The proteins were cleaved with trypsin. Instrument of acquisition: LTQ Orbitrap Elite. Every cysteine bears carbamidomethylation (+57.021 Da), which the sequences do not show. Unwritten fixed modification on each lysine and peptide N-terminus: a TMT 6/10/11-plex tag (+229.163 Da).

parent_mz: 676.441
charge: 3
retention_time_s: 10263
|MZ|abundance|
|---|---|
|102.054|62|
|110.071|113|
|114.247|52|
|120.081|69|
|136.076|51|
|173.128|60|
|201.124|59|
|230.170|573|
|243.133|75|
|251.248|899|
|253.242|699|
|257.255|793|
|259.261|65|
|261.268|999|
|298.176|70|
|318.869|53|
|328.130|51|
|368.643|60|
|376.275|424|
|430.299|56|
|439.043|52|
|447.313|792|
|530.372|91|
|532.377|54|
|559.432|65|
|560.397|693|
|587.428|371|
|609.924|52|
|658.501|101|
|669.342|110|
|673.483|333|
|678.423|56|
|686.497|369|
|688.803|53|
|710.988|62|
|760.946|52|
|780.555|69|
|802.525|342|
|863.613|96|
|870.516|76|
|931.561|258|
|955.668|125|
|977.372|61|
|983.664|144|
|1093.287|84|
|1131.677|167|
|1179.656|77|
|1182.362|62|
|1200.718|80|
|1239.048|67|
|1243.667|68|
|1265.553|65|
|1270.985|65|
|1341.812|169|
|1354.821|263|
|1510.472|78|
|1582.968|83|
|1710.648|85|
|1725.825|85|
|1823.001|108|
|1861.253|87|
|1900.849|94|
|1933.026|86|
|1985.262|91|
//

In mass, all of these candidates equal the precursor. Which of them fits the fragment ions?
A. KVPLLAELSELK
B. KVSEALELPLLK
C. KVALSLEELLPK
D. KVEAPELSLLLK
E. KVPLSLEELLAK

E; KVPLSLEELLAK.

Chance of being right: 99%
Peaks accounted for: E immonium (102.054); intact tag (230.170); int PLS (298.176); y1 (376.275); y2 (447.313); a1 (559.432); y3 (560.397); b1 (587.428); a2 (658.501); int PLSLEE (669.342); y4 (673.483); b2 (686.497); y5 (802.525); y6 (931.561); a5 (955.668); b5 (983.664); y8 (1131.677); y10 (1341.812); b8 (1354.821)